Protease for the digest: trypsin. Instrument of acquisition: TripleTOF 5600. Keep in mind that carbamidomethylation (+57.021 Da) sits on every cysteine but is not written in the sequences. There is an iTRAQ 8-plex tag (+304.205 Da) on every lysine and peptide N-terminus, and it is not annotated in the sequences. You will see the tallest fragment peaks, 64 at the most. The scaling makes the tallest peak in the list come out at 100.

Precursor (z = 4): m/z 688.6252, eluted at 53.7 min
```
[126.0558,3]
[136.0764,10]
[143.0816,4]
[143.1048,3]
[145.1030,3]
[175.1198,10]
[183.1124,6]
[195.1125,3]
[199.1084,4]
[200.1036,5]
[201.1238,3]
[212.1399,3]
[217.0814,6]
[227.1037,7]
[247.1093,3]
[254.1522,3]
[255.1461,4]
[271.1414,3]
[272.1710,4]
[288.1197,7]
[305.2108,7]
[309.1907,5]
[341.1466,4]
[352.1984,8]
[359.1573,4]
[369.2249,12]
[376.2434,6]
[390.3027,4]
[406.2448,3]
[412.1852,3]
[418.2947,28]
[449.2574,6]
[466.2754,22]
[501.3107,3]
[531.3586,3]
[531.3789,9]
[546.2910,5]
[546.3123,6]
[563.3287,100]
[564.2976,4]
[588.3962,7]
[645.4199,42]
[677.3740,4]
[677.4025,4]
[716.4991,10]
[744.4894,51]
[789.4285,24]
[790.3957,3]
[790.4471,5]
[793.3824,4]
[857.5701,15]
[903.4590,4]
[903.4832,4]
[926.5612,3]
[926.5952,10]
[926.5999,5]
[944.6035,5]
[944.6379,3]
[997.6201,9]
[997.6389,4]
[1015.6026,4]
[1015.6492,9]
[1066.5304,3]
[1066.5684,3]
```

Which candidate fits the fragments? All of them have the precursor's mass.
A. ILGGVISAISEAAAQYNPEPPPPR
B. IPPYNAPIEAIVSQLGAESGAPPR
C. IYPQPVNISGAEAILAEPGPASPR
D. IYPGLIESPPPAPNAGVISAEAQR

Selected: A, ILGGVISAISEAAAQYNPEPPPPR. Count of matched b and y ions: 16 for A, 4 for B, 3 for C and 2 for D.

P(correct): 0.99
Fragment ions: Imm-Y at 136.0764, internal AA at 143.0816, y1 at 175.1198, internal IS-18 at 183.1124, internal PP at 195.1125, internal PE-28 at 199.1084, internal AQ at 200.1036, internal IS at 201.1238, internal SE at 217.0814, internal PE at 227.1037, y2-17 at 255.1461, internal AAQ at 271.1414, y2 at 272.1710, internal SEA at 288.1197, whole tag at 305.2108, internal NPE at 341.1466, y3-17 at 352.1984, internal SEAA at 359.1573, y3 at 369.2249, a1 at 390.3027, b1 at 418.2947, y4 at 466.2754, b2 at 531.3789, y5 at 563.3287, b3 at 588.3962, b4 at 645.4199, a5 at 716.4991, b5 at 744.4894, y7 at 789.4285, b6 at 857.5701, y8 at 903.4590, b7-18 at 926.5999, b7 at 944.6035, b8-18 at 997.6389, b8 at 1015.6492, y9 at 1066.5304